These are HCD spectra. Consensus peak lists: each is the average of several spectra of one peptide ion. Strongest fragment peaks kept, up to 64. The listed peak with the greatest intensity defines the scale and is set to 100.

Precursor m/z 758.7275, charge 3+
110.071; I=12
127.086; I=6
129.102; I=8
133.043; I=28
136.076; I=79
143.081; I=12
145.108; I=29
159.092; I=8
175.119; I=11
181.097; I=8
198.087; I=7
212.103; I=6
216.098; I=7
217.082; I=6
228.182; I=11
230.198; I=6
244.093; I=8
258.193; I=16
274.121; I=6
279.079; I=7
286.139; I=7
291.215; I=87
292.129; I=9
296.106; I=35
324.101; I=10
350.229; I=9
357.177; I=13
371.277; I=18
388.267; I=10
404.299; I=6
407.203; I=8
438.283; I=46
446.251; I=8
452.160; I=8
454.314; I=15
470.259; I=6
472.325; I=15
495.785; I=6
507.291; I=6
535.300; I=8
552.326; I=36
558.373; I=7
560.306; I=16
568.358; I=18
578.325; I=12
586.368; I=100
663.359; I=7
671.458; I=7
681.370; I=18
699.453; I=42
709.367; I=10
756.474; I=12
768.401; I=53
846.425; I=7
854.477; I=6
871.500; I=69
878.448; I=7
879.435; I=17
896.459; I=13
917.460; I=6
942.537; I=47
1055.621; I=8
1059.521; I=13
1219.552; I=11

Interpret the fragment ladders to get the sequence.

The 3+ precursor ion, m/z 758.7275, has neutral mass 2273.161 Da.

y ladder, read from the C-terminal end, beginning with water plus a proton (19.018):
y1 291.215: +272.197 = K(+144.10)
y2 438.283: +147.068 = F
y3 552.326: +114.043 = N
y4 681.370: +129.044 = E
y5 768.401: +87.031 = S
y6 896.459: +128.058 = Q
y7 1059.521: +163.062 = Y
y? 1219.552: +160.031 = a gap, perhaps C + G
From: last y ion; to: whole peptide (MH+); difference: 1054.62 = an unread stretch

Stepping through the b ions from the N-terminus, beginning from a proton (1.007):
b1 258.193: +257.186 = L/I with the terminal +144.10
b2 371.277: +113.084 = L/I
b3 472.325: +101.048 = T
b4 586.368: +114.043 = N
b5 699.453: +113.085 = L/I
b6 756.474: +57.021 = G
b7 871.500: +115.026 = D
b8 942.537: +71.037 = A
b9 1055.621: +113.084 = L/I

Partial sequence: (itraq4)-LLTNLGDAL[160.031 Da]YQSENFK(itraq4). Read L as L or I.

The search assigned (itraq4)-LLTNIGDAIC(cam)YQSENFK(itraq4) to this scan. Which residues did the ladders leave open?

- C(cam): calculated 160.031, observed 160.031
The peptide's calculated mass is 2273.161 Da.

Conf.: 99%
Peak labels: b4 586.368, y1 291.215, Y immonium 136.076, b7 871.500, y5 768.401, b8 942.537, y2 438.283, b5 699.453, y3 552.326, int. C(cam)Y-CO 296.106, tag ion 145.108, C(cam) immonium 133.043, b4-H2O 568.358, b2 371.277, y4 681.370, y6-NH3 879.435, b1 258.193, b3 472.325, b3-H2O 454.314, y7 1059.521, int. IGDA 357.177, y6 896.459, b6 756.474, y8 1219.552, int. C(cam)Y 324.101, int. YQ 292.129, int. C(cam)YQ 452.160, b9 1055.621, int. EN 244.093, y3-NH3 535.300, int. TN 216.098, int. IGD 286.139, y4-H2O 663.359, a5 671.458, int. TN-H2O 198.087, a4 558.373, y6-H2O 878.448, a1 230.198, b7-NH3 854.477, int. SE 217.082, int. IC(cam) 274.121